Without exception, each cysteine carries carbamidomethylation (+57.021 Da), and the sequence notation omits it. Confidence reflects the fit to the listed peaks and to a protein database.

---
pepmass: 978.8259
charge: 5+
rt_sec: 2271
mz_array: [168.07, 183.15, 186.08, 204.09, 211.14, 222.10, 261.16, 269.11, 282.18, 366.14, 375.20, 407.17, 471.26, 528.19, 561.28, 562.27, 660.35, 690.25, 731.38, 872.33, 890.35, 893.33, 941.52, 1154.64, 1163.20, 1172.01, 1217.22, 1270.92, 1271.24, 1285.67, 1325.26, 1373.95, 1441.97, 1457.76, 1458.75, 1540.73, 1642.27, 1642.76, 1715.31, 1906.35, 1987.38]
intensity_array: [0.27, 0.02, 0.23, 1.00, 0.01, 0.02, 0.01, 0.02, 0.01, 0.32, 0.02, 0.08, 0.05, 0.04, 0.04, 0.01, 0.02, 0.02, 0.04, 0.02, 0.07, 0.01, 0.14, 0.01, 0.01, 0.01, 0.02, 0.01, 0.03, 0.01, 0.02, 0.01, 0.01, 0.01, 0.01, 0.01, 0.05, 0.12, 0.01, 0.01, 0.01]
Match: MHYDQSQPPYYN(HexNAc5Hex4Fuc1)VTAMNVPIAVWNGGK
Posterior probability: 90%
PTMs: an N-glycan of composition HexNAc5Hex4Fuc1 on N12; Molecular formula: C209H317N41O89S2; Error: -1.0 ppm; Matched intensity: 89%; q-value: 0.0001; Order taken from the database: M1-H2, Y3-Q7, P8-V13, T14-A15, N17-V18, P19-I20, G25-K27
Explained peaks: 261.16 y3, 375.20 y4, 561.28 y5, 660.35 y6, 731.38 y7, 941.52 y9, 471.26 y9++, 1154.64 y11, 1285.67 y12, 1457.76 y14, 269.11 b2, 890.35 b7, 872.33 b7-H2O, 168.07 ox HexNAc-2H2O, 186.08 ox HexNAc-H2O, 204.09 ox HexNAc, 366.14 ox HexHexNAc, 528.19 ox Hex2HexNAc, 1540.73 Y0++, 1642.27 Y1++, 1715.31 Y1+Fuc++, 183.15 internal PI-CO, 211.14 internal PI, 282.18 internal PIA, 1458.75 y14 M+1, 1642.76 Y1++ M+1

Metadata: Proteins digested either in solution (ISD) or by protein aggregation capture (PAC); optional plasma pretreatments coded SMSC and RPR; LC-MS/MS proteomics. The sample was digested using trypsin. For these spectra the fragmentation method was HCD.